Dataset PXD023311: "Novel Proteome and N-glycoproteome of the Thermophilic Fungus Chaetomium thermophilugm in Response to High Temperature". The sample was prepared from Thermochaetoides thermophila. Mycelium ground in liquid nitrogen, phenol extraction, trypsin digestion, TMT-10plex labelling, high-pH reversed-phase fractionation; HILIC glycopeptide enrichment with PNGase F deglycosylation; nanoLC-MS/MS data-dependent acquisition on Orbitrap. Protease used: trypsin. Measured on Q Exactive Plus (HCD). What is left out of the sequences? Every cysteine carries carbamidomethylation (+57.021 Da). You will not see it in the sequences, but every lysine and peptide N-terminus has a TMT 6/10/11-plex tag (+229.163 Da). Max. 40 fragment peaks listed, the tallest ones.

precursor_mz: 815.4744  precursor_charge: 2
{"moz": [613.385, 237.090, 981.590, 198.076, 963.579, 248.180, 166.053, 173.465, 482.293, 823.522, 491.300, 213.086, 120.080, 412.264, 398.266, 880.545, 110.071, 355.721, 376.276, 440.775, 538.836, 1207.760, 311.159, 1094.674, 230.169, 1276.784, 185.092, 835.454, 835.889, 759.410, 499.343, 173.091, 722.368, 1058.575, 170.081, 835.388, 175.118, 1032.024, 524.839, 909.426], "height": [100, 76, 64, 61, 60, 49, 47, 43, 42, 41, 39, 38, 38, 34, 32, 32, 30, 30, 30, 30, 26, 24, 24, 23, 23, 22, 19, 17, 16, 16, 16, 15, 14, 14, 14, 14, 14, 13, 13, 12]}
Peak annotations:
m/z 166.053: y1
m/z 237.090: y2
m/z 499.343: b3
m/z 613.385: b4
m/z 823.522: b6
m/z 880.545: b7
m/z 981.590: b8
m/z 1094.674: b9
m/z 1207.760: b10
m/z 173.091: y2-CH4SO
m/z 963.579: b8-H2O
m/z 1276.784: b11-H2O
m/z 482.293: int(PIGTI)
m/z 230.169: cleaved tag
Best match: GIVNPIGTILSVAM[Oxidation] [99%]
Mods: oxidation on M14; Precursor error: -1.9 ppm; Explained intensity: 46%; Backbone bonds with an ion: 9 of 13; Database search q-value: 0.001; Protein's organism: Chaetomium thermophilum; Measured neutral mass: 1628.934 Da; Order taken from the database: G1-V3, P5-I6, S11-V12